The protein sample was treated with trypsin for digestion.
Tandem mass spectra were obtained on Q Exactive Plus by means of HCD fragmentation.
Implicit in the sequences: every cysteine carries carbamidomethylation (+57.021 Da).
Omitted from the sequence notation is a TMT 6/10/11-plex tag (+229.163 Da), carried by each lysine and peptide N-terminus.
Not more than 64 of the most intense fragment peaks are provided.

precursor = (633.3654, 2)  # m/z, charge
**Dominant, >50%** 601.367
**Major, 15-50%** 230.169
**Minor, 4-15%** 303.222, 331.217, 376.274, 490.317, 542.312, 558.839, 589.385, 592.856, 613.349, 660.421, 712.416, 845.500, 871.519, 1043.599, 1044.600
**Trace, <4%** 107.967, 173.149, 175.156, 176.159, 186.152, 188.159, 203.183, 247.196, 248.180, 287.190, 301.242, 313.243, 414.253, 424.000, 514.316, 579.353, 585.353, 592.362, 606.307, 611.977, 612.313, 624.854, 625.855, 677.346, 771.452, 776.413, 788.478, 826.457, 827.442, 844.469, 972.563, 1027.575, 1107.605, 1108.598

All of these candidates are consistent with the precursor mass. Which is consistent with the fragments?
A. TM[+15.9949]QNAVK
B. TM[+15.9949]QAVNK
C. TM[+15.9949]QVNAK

The answer is B. Matched fragment ions of the b and y series: 5 for A, 9 for B and 5 for C.

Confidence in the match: 0.99
Peak labels: intact tag (230.17); a1 (303.22); b1 (331.22); y1 (376.27); b2-CH4SO (414.25); y2 (490.32); b3-CH4SO (542.31); y3 (589.39); parent-CH4SO 2+ (601.37); b3 (606.31); b4-CH4SO (613.35); parent-NH3 2+ (624.85); y4 (660.42); b4 (677.35); b5-CH4SO (712.42); y5-NH3 (771.45); b5 (776.41); y5 (788.48); b6-CH4SO (826.46); y6-CH4SO (871.52)